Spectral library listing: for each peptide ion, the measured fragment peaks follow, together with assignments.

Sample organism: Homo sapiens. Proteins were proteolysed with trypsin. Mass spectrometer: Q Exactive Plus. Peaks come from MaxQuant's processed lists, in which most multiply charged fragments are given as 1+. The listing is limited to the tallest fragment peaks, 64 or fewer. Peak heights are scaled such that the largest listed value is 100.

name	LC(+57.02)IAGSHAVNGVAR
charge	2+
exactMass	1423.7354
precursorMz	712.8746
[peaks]
210.025:100%;
1038.540:87% <y11>;
274.121:67% <b2>;
967.502:51% <y10>;
178.053:40%;
678.344:38%;
823.453:36% <y8>;
686.393:35% <y7>;
1151.627:34% <y12>;
906.462:24%;
131.118:23%;
246.126:20% <a2>;
1311.655:18% <y13>;
615.355:18% <y6>;
1151.616:16%;
910.481:15% <y9>;
516.290:12% <y5>;
1425.719:12%;
1069.529:12%;
176.020:11%;
260.041:11%;
387.206:11% <b3>;
696.356:11%;
136.075:10%;
110.071:10% <imm H>;
160.043:10%;
175.119:9% <y1>;
296.197:8%;
1257.598:8%;
257.095:8%;
141.102:7%;
199.180:7%;
155.070:6%;
129.102:6%;
849.444:6%;
120.081:5%;
398.075:5%;
345.159:5% <internal C(+57.02)IA>;
402.246:5% <y4>;
268.129:5%;
130.050:4%;
484.256:4% <y10++>;
169.097:4%;
246.079:4%;
600.027:4%;
133.043:4% <imm C(cam)>;
194.030:4%;
1170.564:4%;
212.040:4%;
622.309:4%;
115.021:4%;
1294.640:4% <y13-NH3>;
296.924:4%;
147.113:3%;
393.212:3%;
134.993:3%;
246.153:3% <y2>;
157.134:3%;
227.175:3%;
123.988:2%;
147.077:2%;
1021.513:2% <y11-NH3>;
192.014:2%;
792.407:2%
Confidence: very strong, 99%